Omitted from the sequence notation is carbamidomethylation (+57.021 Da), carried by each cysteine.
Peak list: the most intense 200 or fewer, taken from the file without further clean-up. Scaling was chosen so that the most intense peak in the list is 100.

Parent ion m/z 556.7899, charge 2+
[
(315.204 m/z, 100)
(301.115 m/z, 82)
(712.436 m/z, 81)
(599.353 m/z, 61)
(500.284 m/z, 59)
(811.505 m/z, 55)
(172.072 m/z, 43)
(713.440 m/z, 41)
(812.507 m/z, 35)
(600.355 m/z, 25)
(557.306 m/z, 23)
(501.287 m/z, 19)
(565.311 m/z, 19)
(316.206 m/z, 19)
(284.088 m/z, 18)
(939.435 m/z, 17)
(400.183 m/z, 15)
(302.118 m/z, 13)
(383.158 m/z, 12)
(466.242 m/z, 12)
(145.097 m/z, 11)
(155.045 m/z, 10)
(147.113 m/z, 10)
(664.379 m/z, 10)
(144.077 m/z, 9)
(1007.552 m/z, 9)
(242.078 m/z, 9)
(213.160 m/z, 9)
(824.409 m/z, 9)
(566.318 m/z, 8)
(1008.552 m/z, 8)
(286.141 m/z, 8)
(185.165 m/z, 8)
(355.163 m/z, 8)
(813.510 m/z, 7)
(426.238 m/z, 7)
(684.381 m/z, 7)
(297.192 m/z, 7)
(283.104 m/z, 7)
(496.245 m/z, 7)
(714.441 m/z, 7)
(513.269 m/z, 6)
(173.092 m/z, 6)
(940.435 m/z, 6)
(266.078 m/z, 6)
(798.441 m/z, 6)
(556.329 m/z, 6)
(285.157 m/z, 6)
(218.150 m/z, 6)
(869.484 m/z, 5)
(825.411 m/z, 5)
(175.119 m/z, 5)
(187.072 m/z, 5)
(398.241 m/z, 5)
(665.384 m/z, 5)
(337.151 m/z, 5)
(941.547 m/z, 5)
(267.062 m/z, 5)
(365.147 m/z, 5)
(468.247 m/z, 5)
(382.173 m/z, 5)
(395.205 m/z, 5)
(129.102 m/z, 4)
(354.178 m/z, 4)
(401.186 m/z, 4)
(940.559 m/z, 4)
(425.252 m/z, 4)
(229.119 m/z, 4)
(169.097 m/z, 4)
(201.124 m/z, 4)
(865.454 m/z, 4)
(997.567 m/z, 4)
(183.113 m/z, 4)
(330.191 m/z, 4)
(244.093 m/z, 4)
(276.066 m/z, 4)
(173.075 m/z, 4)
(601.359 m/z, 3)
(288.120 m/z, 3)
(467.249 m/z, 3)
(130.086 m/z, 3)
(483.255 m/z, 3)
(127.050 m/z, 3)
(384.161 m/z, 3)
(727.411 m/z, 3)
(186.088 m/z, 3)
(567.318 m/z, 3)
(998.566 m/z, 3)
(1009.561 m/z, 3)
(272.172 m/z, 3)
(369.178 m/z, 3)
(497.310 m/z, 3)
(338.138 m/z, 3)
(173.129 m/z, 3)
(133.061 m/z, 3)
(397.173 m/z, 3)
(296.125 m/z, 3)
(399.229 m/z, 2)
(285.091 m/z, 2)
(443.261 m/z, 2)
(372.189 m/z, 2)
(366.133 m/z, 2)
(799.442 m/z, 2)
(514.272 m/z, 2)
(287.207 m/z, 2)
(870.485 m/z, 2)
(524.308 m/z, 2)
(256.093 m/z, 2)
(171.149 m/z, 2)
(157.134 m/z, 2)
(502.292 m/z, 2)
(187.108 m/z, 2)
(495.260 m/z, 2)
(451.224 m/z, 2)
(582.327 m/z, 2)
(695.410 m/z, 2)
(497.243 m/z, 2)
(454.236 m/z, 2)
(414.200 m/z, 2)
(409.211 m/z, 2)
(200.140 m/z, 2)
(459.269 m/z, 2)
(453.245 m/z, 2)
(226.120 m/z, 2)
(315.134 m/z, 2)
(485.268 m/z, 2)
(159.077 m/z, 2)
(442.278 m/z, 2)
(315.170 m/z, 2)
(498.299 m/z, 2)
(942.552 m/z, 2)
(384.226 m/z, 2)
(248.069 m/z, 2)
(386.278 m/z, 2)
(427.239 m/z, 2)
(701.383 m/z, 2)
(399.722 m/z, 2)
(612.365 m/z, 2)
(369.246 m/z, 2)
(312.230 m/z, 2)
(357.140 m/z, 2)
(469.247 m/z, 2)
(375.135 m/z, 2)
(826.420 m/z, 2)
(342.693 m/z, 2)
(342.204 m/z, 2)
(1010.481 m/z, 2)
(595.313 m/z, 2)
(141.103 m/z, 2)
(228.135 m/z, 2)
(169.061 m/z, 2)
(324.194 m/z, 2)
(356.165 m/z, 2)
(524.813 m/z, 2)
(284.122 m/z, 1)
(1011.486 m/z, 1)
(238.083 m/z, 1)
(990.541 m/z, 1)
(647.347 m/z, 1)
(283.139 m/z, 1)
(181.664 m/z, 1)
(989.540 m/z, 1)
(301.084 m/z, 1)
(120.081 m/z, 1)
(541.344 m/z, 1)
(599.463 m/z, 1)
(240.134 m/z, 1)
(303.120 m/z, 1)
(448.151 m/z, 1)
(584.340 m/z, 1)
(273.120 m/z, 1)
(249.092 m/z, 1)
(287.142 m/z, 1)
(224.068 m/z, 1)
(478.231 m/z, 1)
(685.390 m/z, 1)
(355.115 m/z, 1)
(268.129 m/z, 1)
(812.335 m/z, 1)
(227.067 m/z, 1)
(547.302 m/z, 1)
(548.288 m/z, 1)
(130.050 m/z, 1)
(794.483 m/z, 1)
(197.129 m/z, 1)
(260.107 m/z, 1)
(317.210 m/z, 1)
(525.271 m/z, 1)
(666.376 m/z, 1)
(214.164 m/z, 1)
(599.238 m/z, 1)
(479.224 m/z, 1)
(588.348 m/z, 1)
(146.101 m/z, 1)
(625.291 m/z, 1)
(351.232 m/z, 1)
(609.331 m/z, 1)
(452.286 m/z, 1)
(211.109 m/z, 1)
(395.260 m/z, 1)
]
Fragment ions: 175.119 y1 | 272.172 y2 | 442.278 y4 | 541.344 y5 | 727.411 y7 | 798.441 y8 | 869.484 y9 | 244.093 b2 | 315.134 b3 | 425.252 y4-NH3 | 426.238 y9-H2O++ | 227.067 b2-NH3 | 799.442 y8 M+1 | 870.485 y9 M+1
Putative peptide: DQAADAVGIPR
Confidence: highly likely, 90%
Modifications: none
Theoretical neutral mass: 1111.5622 Da
Mass error: +2.7 ppm
Share of listed intensity explained: 4%
Organism: Mycobacterium tuberculosis
Neutral mass: 1111.565 Da
Residues whose order the peaks leave open: D1-Q2, D5-A6, G8-I9
Another precursor seems to contribute: NGEVLVGQPAK [z=2] - 147.113 y1 | 172.072 b2 | 218.150 y2 | 301.115 b3 | 315.204 y3 | 400.183 b4 | 443.261 y4 | 500.284 y5 | 513.269 b5 | 599.353 y6 | 712.436 y7 | 811.505 y8 | 997.567 y10

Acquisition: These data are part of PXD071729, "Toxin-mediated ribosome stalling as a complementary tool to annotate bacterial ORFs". The sample was obtained from Mycobacterium tuberculosis H37Rv. The protein sample was treated with trypsin for digestion. Acquired on Orbitrap Eclipse.